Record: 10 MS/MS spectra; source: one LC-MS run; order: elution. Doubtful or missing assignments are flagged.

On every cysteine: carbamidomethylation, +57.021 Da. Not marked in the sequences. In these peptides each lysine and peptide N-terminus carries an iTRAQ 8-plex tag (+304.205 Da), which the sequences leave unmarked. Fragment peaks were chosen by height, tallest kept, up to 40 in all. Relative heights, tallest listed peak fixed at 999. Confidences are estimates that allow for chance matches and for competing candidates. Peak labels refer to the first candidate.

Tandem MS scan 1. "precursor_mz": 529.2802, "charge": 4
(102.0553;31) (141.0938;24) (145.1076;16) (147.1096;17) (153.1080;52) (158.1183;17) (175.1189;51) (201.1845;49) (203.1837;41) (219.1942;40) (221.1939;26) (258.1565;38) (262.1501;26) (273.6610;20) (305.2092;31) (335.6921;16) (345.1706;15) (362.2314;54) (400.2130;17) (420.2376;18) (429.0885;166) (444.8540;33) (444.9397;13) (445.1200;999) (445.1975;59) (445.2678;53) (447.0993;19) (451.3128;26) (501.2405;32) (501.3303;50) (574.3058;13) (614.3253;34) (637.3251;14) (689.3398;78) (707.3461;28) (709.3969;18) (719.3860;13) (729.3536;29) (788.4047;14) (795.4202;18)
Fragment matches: 175.12: y1 +R, 362.23: b1 +G, 445.27: b2 +T(-h2o), 574.31: b3 +E, 689.34: b4 +D, 788.40: b5 +V, 258.16: y2-CH4SO, 501.24: y4-CH4SO, 614.33: y5-CH4SO, 729.35: y6-CH4SO, 102.06: imm E, 305.21: intact tag
Proposed peptide: GT(-h2o)EDVTKDINEM(ox)R
Certainty: 0.30
Lower-ranked matches: something else 0.70

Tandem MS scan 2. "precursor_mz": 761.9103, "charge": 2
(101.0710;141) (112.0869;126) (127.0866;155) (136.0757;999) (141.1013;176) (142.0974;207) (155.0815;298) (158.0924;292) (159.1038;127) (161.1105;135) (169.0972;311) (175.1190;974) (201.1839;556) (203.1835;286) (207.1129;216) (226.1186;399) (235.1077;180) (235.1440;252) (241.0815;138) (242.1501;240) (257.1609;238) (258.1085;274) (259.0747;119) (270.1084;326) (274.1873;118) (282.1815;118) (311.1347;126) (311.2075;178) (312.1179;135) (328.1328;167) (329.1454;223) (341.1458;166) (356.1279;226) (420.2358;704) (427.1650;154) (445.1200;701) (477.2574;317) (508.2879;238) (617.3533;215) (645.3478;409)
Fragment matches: 175.12: y1 +R, 274.19: y2 +V, 508.29: y4 +AY, 420.24: b1 +N(deam), 477.26: b2 +G, 645.35: b4 +PA, 158.09: y1-NH3, 257.16: y2-NH3, 617.35: a4, 226.12: int(GPA), 282.18: int(PAL), 311.13: int(QEA-H2O), 329.15: int(QEA), 101.07: imm Q, 112.09: imm R-NH3, 136.08: imm Y
Proposed peptide: N(deam)GPALQEAYVR
Certainty: 0.99
Chemical formula: C60[13C]7H107N18[15N]O21; Backbone bonds with an ion: 6 of 10; Order taken from the database: P3-A4, L5-E7, A8-Y9

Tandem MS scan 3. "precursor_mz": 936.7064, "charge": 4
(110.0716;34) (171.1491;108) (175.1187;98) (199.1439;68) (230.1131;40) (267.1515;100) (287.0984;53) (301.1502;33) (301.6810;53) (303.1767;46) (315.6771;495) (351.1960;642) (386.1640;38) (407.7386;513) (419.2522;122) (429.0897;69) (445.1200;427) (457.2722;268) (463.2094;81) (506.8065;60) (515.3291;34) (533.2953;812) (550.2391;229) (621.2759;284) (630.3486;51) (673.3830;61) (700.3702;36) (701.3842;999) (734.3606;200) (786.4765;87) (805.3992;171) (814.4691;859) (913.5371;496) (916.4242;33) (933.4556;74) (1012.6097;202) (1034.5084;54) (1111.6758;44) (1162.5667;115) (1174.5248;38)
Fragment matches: 175.12: y1 +R, 303.18: y2 +Q, 463.21: y3 +C, 550.24: y4 +S, 621.28: y5 +A, 734.36: y6 +L, 805.40: y7 +A, 933.46: y8 +Q, 1034.51: y9 +T, 1162.57: y11 +GA, 419.25: b1 +N, 533.30: b2 +N, 630.35: b3 +P, 701.38: b4 +A, 814.47: b5 +I, 913.54: b6 +V, 1012.61: b7 +V, 1111.68: b8 +V, 916.42: y8-NH3, 673.38: a4, 786.48: a5, 171.15: int(VV-CO), 199.14: int(VV), 230.11: int(TQ), 287.10: int(GNN(deam)), 301.15: int(ATQ), 386.16: int(VGNN(deam)), 110.07: imm H
Proposed peptide: NNPAIVVVGNN(deam)GQINYDHQNDGATQALASCQR
Certainty: 0.45
Lower-ranked matches: NNPAIVVVGNNGQINYDHQN(deam)DGATQALASCQR 0.20; NNPAIVVVGNNGQIN(deam)YDHQNDGATQALASCQR 0.20; NNPAIVVVGN(deam)NGQINYDHQNDGATQALASCQR 0.10

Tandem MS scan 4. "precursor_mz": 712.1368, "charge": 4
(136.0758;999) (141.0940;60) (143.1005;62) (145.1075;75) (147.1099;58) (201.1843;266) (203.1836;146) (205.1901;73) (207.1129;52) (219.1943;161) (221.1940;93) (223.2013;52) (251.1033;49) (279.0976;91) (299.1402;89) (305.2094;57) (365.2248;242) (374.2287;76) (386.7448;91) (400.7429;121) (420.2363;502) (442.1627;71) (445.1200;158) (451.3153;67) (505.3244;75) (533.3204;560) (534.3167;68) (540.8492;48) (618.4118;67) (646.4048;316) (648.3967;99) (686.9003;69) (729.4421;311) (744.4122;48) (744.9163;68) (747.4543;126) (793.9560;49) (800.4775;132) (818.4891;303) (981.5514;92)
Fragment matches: 451.32: y1 +K, 648.40: y3 +NT(-h2o), 540.85: y4 2+ +K, 686.90: y6 2+ +YE, 744.41: y7 2+ +D, 793.96: y8 2+ +V, 420.24: b1 +D, 533.32: b2 +L, 646.40: b3 +L, 747.45: b4 +T, 818.49: b5 +A, 981.55: b6 +Y, 729.44: b4-H2O, 800.48: b5-H2O, 505.32: a2, 618.41: a3, 251.10: int(YD-CO), 279.10: int(YD), 442.16: int(YYD), 136.08: imm Y, 305.21: intact tag, 534.32: b2 isotope, 744.92: y7 2+ isotope
Proposed peptide: DLLTAYYDVDYEKNT(-h2o)K
Certainty: 0.85
Lower-ranked matches: something else 0.15
Chemical formula: C109[13C]21H201N28[15N]3O39; Backbone bonds with an ion: 12 of 15; Order taken from the database: Y7-D8, Y11-E12, N14-T15

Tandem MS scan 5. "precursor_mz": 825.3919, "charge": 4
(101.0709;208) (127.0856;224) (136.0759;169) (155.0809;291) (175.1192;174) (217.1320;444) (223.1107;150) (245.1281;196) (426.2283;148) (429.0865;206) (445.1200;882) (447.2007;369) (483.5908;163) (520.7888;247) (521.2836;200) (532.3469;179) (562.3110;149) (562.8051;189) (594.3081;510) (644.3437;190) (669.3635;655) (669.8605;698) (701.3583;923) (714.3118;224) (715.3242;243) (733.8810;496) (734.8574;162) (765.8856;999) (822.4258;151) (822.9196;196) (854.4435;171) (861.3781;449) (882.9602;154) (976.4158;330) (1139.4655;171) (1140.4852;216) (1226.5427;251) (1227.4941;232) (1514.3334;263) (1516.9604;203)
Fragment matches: 175.12: y1 +R, 714.31: y5, 861.38: y6 +F, 976.42: y7 +D, 1139.47: y8 +Y, 1226.54: y9 +S, 532.35: b2 +AR, 520.79: b7 2+, 594.31: b8 2+ +M(ox), 701.36: b10 2+ +VD, 765.89: b11 2+ +E, 822.43: b12 2+ +L, 447.20: y3-NH3, 127.09: int(PG-CO), 155.08: int(PG), 217.13: int(PF-CO), 245.13: int(PF), 101.07: imm Q, 136.08: imm Y, 521.28: b7 2+ isotope, 822.92: b12 2+ isotope, 1140.49: y8 isotope
Proposed peptide: ARPPGQEM(ox)VDELQGPFSYDFSYW(diox)AR
Certainty: 0.75
Lower-ranked matches: ARPP(ox)GQEMVDELQGPFSYDFSYW(diox)AR 0.10; something else 0.15

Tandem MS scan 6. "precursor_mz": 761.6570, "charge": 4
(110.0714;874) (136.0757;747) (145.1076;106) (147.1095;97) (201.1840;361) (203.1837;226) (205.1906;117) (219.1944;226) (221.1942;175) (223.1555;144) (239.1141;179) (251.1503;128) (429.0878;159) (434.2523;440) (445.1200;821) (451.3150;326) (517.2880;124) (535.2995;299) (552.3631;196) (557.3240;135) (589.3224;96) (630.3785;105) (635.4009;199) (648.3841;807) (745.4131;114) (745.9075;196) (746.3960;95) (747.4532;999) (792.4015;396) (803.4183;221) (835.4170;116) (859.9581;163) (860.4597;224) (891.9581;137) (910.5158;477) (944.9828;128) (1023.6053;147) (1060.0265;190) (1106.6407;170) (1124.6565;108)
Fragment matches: 451.32: y1 +K, 552.36: y2 +T, 835.42: y11 2+, 891.96: y12 2+ +L, 434.25: b1 +E, 535.30: b2 +T, 648.38: b3 +L, 747.45: b4 +V, 910.52: b5 +Y, 1023.61: b6 +L, 1124.66: b7 +T, 944.98: b13 2+, 1060.03: b15 2+ +TE, 635.40: y3-CH4SO, 803.42: y11-CH4SO 2+, 859.96: y12-CH4SO 2+, 517.29: b2-H2O, 630.38: b3-H2O, 1106.64: b7-H2O, 223.16: int(HL-CO), 239.11: int(TH), 251.15: int(HL), 110.07: imm H, 136.08: imm Y, 860.46: y12-CH4SO 2+ isotope
Proposed peptide: ETLVYLTHLDYVDTEIIM(ox)TK with a sodium ion in place of a proton (+21.982 Da) (unlocalised)
Certainty: 0.90

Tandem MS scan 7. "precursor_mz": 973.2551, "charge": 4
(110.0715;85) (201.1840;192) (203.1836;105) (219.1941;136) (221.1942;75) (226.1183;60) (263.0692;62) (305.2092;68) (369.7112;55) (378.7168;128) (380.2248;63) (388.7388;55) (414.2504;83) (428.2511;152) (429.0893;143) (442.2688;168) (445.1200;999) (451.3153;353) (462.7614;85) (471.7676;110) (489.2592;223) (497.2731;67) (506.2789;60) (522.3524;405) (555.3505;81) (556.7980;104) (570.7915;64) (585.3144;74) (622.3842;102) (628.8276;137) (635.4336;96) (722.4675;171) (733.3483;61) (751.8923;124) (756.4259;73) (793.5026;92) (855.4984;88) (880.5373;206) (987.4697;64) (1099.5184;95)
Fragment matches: 451.32: y1 +K, 522.35: y2 +A, 635.43: y3 +L, 722.47: y4 +S, 793.50: y5 +A, 880.54: y6 +S, 442.27: b1 +H, 555.35: b2 +L, 756.43: b4 +SN, 378.72: b4 2+, 855.50: b5 +V, 428.25: b5 2+, 471.77: b6 2+ +S, 751.89: b12 2+, 1099.52: b18 2+, 388.74: y5-NH3 2+, 369.71: b4-H2O 2+, 462.76: b6-H2O 2+, 506.28: b7-H2O 2+, 556.80: b8-H2O 2+, 585.31: b9-H2O 2+, 628.83: b10-H2O 2+, 226.12: int(PQ), 263.07: int(DM(ox)), 110.07: imm H, 305.21: intact tag
Proposed peptide: HLSNVSSTGSIDM(ox)VDSPQLATLADEVSASLAK with a sodium ion in place of a proton (+21.982 Da); the site is not settled
Certainty: 0.35
Lower-ranked matches: HLSNVSSTGSIDMVDSP(ox)QLATLADEVSASLAK plus a sodium ion in place of a proton (+21.982 Da), site not determined 0.05; something else 0.60

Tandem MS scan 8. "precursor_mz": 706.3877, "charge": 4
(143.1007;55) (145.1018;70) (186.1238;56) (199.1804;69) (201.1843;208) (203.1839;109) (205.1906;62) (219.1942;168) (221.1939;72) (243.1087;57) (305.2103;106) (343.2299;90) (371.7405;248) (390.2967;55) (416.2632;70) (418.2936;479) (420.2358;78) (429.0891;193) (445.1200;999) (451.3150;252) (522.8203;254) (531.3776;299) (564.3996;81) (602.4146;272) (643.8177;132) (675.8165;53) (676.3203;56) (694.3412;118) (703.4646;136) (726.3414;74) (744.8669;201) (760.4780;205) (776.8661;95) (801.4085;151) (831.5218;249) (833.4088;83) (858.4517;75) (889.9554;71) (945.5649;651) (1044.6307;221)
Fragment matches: 451.32: y1 +K, 564.40: y2 +L, 675.82: y9 2+, 726.34: y10 2+ +T, 776.87: y11 2+ +T, 833.41: y12 2+ +L, 889.96: y13 2+ +I, 418.29: b1 +I, 531.38: b2 +L, 602.41: b3 +A, 703.46: b4 +T, 760.48: b5 +G, 831.52: b6 +A, 945.56: b7 +N, 1044.63: b8 +V, 643.82: y9-CH4SO 2+, 694.34: y10-CH4SO 2+, 744.87: y11-CH4SO 2+, 801.41: y12-CH4SO 2+, 390.30: a1, 243.11: int(GAN), 305.21: intact tag, 676.32: y9 2+ isotope
Proposed peptide: ILATGANVILTTGGIDDM(ox)CLK, carrying a sodium ion in place of a proton (+21.982 Da) at an undetermined site
Certainty: 0.90

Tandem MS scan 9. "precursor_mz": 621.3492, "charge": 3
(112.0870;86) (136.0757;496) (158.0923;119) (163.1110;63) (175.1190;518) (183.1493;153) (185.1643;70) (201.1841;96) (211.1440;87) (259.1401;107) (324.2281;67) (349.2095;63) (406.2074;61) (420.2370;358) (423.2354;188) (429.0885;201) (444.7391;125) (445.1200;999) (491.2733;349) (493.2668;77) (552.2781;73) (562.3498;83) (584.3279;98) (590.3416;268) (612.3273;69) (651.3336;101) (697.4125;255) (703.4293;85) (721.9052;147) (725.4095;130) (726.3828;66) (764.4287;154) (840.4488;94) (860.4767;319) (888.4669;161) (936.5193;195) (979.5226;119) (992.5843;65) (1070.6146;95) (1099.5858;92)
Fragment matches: nothing assigned
Proposed peptide: none found

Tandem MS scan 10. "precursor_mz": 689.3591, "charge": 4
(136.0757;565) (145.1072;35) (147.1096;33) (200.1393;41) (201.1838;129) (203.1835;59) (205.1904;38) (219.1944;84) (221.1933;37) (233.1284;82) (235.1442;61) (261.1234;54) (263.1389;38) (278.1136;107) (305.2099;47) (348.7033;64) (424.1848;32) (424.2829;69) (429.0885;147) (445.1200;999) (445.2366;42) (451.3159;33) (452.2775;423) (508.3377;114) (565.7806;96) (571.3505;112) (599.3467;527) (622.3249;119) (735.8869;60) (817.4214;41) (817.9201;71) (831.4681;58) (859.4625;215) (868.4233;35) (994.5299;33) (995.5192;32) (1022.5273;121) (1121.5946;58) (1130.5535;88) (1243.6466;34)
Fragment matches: 451.32: y1 +K, 508.34: y2 +G, 1130.55: y8, 565.78: y8 2+, 1243.65: y9 +I, 622.32: y9 2+, 735.89: y11 2+ +NI, 817.42: y12 2+ +Y, 452.28: b1 +F, 599.35: b2 +F, 859.46: b4 +PY, 1022.53: b5 +Y, 1121.59: b6 +V, 424.28: a1, 571.35: a2, 831.47: a4, 994.53: a5, 233.13: int(PY-CO), 235.14: int(YV-CO), 261.12: int(PY), 263.14: int(YV), 278.11: int(YN), 424.18: int(PYY), 136.08: imm Y, 305.21: intact tag, 817.92: y12 2+ isotope, 995.52: a5 isotope
Proposed peptide: FFPYYVYNIIGGLDEEGK with a sodium ion in place of a proton (+21.982 Da) (unlocalised)
Certainty: 0.90

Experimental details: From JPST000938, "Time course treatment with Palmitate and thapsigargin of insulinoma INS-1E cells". Species sampled: Rattus rattus. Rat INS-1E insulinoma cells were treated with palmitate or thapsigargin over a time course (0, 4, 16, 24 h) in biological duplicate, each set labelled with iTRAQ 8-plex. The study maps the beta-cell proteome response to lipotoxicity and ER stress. Recorded for this sample: material: INS-1E insulinoma cells; strain: INS-1E. Digestion protease: trypsin. Instrument and fragmentation method: LTQ Orbitrap Velos, HCD.